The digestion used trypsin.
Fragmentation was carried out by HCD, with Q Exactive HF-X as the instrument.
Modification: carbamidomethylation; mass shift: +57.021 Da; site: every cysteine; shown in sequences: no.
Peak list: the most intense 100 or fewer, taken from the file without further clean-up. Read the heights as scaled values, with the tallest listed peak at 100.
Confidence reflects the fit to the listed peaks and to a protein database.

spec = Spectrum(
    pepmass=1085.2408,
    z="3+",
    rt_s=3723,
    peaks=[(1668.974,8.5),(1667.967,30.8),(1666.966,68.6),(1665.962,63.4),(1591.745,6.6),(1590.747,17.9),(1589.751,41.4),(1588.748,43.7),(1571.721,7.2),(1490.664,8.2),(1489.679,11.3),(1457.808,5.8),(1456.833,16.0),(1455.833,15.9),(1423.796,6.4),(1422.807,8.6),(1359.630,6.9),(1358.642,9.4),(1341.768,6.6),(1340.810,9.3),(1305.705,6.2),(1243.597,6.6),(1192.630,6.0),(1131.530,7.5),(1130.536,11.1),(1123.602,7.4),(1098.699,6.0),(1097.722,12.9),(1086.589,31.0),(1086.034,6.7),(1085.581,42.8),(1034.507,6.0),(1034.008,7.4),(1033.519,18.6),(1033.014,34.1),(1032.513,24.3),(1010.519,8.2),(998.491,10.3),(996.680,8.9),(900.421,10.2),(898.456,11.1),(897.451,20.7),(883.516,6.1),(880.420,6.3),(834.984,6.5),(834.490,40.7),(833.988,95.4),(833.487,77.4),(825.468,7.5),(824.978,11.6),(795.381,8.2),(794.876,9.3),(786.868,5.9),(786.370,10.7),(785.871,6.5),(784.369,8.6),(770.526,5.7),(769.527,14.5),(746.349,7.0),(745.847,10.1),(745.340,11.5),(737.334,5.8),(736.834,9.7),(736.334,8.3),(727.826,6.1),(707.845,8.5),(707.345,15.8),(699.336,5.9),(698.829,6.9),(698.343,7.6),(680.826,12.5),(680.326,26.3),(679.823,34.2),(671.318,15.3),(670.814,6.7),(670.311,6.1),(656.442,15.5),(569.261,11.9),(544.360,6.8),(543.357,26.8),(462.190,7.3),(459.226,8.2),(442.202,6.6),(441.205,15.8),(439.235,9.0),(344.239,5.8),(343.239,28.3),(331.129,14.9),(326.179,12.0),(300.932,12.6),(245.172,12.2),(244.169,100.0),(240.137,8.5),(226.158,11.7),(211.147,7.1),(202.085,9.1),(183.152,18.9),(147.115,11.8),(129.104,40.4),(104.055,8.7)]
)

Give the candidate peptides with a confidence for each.
SNEKPGGNITGTSDMVPIDDQTNLLLSIVPK
Match probability: 99%
Other candidates: none

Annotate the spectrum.
104.055 -> imm(M), 129.104 -> y1-H2O, 147.115 -> y1, 183.152 -> internal PI-CO, 202.085 -> b2, 211.147 -> internal PI, 226.158 -> y2-H2O, 244.169 -> y2, 245.172 -> y2 isotope, 331.129 -> b3, 343.239 -> y3, 344.239 -> y3 isotope, 439.235 -> internal PGGNI, 441.205 -> internal PIDD, 442.202 -> b4-NH3, 459.226 -> b4, 543.357 -> y5, 544.360 -> y5 isotope, 569.261 -> internal PIDDQ, 656.442 -> y6, 670.311 -> internal PIDDQT, 670.814 -> b14-H2O^2, 679.823 -> b14^2, 680.326 -> b14^2 isotope, 680.826 -> b14^2 2nd isotope, 736.334 -> b15-H2O^2, 736.834 -> b15-NH3^2, 737.334 -> b15-NH3^2 isotope, 745.340 -> b15^2, 745.847 -> b15^2 isotope, 746.349 -> b15^2 2nd isotope, 769.527 -> y7, 770.526 -> y7 isotope, 784.369 -> b8, 785.871 -> b16-H2O^2, 786.370 -> b16-NH3^2, 786.868 -> b16-NH3^2 isotope, 794.876 -> b16^2, 795.381 -> b16^2 isotope, 824.978 -> y15-NH3^2, 833.487 -> y15^2, 833.988 -> y15^2 isotope, 834.490 -> y15^2 2nd isotope, 834.984 -> y15^2 3rd isotope, 880.420 -> b9-NH3, 897.451 -> b9, 898.456 -> b9 isotope, 998.491 -> b10, 1243.597 -> b13, 1340.810 -> y12, 1358.642 -> b14, 1455.833 -> y13, 1456.833 -> y13 isotope, 1489.679 -> b15, 1571.721 -> b16-NH3, 1588.748 -> b16, 1589.751 -> b16 isotope, 1590.747 -> b16 2nd isotope, 1591.745 -> b16 3rd isotope, 1665.962 -> y15, 1666.966 -> y15 isotope, 1667.967 -> y15 2nd isotope, 1668.974 -> y15 3rd isotope

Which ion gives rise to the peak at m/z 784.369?
At m/z 784.369: b8, corresponding to the first 8 residues (SNEKPGGN), charge 1+.

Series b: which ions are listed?
b2, b3, b4, b8, b9, b10, b13, b14, b15 and b16.